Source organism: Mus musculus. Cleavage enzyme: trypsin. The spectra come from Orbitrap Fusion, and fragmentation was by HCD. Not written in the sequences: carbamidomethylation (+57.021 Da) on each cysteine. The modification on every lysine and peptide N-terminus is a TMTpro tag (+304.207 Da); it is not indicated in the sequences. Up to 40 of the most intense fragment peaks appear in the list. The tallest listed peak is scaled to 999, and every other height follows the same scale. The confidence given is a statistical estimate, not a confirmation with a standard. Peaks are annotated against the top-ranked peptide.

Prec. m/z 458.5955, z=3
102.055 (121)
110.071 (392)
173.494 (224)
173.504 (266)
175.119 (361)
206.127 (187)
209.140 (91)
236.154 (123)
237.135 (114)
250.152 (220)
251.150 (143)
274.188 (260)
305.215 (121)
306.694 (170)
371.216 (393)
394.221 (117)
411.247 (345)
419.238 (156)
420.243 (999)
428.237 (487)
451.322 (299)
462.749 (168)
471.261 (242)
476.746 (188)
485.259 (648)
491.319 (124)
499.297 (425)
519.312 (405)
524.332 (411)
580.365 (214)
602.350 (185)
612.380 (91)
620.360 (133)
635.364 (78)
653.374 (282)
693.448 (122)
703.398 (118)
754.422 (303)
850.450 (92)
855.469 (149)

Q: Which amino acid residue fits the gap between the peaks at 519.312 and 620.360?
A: The difference is 101.048, which corresponds to threonine (T), residue mass 101.048.

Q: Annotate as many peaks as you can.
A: 175.119 is y1+ +R, 274.188 is y2+ +V, 411.247 is y3+ +H, 206.127 is y3++, 524.332 is y4+ +L, 653.374 is y5+ +E, 754.422 is y6+ +T, 855.469 is y7+ +T, 428.237 is y7++, 420.243 is b1+ +D, 519.312 is b2+ +V, 620.360 is b3+ +T, 850.450 is b5+ +TE, 394.221 is y3-NH3+, 635.364 is y5-H2O+, 602.350 is b3-H2O+, 703.398 is b4-H2O+, 491.319 is a2+, 209.140 is HV-CO internal, 237.135 is HV internal, 251.150 is LH internal, 102.055 is imm E, 110.071 is imm H, 305.215 is intact tag

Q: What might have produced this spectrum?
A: DVTTELHVR - 99%

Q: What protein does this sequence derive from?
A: AHNAK nucleoprotein 2 (Ahnak2, A0A7N9VR94), residues 2823 to 2831.